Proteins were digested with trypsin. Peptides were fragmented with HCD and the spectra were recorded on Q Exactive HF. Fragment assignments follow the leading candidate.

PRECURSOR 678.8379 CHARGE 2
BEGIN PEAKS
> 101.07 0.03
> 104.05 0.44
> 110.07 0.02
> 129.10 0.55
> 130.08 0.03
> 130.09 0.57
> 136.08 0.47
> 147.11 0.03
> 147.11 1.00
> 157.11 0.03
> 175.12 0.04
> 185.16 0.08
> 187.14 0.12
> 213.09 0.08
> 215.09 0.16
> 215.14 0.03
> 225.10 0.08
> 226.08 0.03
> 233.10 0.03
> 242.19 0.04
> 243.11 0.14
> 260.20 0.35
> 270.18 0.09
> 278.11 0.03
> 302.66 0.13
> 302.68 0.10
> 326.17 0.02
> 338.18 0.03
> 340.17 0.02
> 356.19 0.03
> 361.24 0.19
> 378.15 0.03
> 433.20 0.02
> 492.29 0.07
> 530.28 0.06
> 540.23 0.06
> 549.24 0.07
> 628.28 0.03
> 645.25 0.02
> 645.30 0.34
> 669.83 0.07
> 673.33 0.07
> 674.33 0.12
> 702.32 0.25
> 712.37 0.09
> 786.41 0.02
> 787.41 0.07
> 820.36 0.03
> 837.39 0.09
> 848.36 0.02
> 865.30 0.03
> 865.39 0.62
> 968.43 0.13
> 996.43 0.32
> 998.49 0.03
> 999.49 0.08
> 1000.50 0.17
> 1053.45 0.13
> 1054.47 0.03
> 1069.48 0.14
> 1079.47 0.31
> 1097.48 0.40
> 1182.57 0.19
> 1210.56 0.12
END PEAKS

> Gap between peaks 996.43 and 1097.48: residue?
The residue mass of threonine (T) is 101.05, which matches the gap of 101.05.

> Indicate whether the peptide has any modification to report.
No, none to report.

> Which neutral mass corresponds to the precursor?
Take the m/z, subtract 1.00728, multiply what remains by 2, and you get 1355.661 Da.

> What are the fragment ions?
y1 = 147.11 | y2 = 260.20 | y3 = 361.24 | y4 = 492.29 | y6 = 712.37 | b4 = 530.28 | b5 = 645.30 | b6 = 702.32 | b7 = 865.39 | b7++ = 433.20 | b8 = 996.43 | b9 = 1097.48 | b9++ = 549.24 | b10 = 1210.56 | y1-H2O = 129.10 | y1-NH3 = 130.09 | y2-H2O = 242.19 | b5-NH3 = 628.28 | b7-NH3 = 848.36 | b9-H2O = 1079.47 | b9-H2O++ = 540.23 | a6 = 674.33 | a7 = 837.39 | a8 = 968.43 | a9 = 1069.48 | a10 = 1182.57 | p-H2O++ = 669.83 | int. TI-CO = 187.14 | int. MT-H2O = 215.09 | int. TI = 215.14 | int. MT = 233.10 | immonium M = 104.05 | immonium Y = 136.08

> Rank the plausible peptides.
RMLEDGYMTIK
How sure: almost certain
Apparently also in the isolation window: QNLPDLPAASGDR, 2+, precursor 677.34. Ions: y1 = 175.12 | b2 = 243.11 | b3 = 356.19 | y7 = 673.33 | y8 = 786.41 | y10 = 998.49